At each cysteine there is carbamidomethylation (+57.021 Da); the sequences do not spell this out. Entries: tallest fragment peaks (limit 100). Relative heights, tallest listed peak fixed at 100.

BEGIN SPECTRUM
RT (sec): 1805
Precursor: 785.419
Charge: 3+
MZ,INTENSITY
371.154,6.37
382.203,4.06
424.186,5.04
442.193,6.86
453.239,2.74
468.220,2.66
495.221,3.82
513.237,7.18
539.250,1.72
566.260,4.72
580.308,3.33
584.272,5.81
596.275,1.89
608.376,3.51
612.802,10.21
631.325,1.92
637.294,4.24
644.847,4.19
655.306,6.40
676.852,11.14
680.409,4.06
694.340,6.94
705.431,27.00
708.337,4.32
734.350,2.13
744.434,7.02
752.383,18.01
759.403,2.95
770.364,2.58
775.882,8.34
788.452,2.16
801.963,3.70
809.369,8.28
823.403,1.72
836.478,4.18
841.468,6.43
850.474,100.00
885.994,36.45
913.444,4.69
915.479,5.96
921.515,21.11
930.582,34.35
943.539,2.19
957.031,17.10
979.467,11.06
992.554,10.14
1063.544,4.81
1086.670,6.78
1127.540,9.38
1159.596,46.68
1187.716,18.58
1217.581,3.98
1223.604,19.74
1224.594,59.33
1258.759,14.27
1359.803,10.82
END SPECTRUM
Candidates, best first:
1. DSPAAAAAPDGATATK(+27.99)PKPPPIGPK, 0.80
2. DSPAAAAAPDGATAT(+27.99)KPKPPPIGPK, 0.10
The doubt is over which residue is modified.
What each peak is, assuming the first: 850.474 y(17) 2+, 885.994 y(18) 2+, 930.582 y(9), 705.431 y(7), 921.515 y(19) 2+, 1187.716 y(11), 957.031 y(20) 2+, 1258.759 y(12), 1359.803 y(13), 992.554 y(21) 2+, 513.237 b(6), 744.434 y(15) 2+, 442.193 b(5), 1086.670 y(10), 841.468 y(17)-H2O 2+, 655.306 b(8), 371.154 b(4), 584.272 b(7), 424.186 b(5)-H2O, 566.260 b(7)-H2O, 637.294 b(8)-H2O, 680.409 y(13) 2+, 495.221 b(6)-H2O, 608.376 y(6), 734.350 b(9)-H2O

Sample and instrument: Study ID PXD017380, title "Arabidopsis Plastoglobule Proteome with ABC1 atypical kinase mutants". Sample origin: Arabidopsis thaliana. Sample conditions: strain: Col-0; time: 2.5 weeks growth; medium: soil, 16 hour photoperiod. The digest was prepared with trypsin. Instrument = Q Exactive.